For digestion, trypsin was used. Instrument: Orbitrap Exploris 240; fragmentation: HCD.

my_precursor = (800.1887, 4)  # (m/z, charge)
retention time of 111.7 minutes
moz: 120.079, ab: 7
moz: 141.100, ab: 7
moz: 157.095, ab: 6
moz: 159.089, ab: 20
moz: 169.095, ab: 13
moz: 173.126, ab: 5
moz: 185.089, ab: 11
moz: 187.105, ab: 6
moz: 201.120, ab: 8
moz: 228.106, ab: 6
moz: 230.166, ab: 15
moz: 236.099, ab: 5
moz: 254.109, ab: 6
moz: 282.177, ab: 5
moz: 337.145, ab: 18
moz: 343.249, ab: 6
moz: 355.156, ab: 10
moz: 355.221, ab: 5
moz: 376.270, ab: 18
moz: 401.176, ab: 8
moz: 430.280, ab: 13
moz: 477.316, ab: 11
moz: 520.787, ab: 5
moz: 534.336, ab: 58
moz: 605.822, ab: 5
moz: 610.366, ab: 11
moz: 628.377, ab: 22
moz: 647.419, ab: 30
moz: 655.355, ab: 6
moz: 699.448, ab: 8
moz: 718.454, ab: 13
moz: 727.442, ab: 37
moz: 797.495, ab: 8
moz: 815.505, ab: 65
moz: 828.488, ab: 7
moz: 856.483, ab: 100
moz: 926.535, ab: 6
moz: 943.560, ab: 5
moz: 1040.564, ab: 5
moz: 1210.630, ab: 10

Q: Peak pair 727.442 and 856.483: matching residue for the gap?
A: Observed 129.041, residue mass 129.043, matched to glutamate (E).

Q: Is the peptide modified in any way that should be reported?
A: Yes, specifically a TMT 6/10/11-plex tag on the N-terminus and a TMT 6/10/11-plex tag on K26.

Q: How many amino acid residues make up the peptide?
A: Its length is 26 residues.

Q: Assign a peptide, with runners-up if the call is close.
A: [TMT6plex]-LSPTVEPSSTVVSLEWVDVQPAIGTK[TMT6plex] (99%)

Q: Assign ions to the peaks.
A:
856.48: b6
815.51: y6
534.34: y3
727.44: b5
647.42: y4
628.38: b4
159.09: imm W
376.27: y1
230.17: intact tag
718.45: y5
169.10: internal PA
430.28: b2
610.37: b4-H2O
477.32: y2
185.09: internal SP
1210.63: b10-H2O
699.45: a5
401.18: internal WVD
797.50: y6-H2O
201.12: internal TV
141.10: internal PA-CO
828.49: a6
187.11: internal VS
926.54: y7-NH3
343.25: b1
157.10: internal SP-CO
173.13: internal TV-CO
1040.56: b8
943.56: y7
282.18: internal PAI

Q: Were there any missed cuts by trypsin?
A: No.